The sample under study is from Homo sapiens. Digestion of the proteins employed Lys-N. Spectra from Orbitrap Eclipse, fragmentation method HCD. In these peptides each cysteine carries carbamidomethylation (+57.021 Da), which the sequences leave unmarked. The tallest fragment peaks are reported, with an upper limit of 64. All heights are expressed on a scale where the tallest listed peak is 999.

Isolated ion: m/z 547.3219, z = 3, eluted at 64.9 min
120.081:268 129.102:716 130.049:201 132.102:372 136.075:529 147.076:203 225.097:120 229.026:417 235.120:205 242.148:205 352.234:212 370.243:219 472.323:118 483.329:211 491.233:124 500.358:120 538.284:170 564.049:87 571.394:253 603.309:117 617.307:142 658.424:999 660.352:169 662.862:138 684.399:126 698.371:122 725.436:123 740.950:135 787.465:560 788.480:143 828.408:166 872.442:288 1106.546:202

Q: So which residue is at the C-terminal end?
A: Leucine or isoleucine, written L/I.

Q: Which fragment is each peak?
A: y1 132.102; y4 472.323; y5 571.394; y6 658.424; y7 787.465; b3 370.243; b4 483.329; b6 725.436; b11++ 662.862; b3-H2O 352.234

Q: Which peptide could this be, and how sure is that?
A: KLQLQNQESVRALL - 0.99

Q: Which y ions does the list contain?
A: y1, y4, y5, y6 and y7.

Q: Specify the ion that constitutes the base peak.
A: m/z 658.424, ion y6, the last 6 residues (SVRALL), charge 1+.

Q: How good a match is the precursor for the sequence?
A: The calculated m/z comes out at 547.3212, for an error of +1.3 ppm.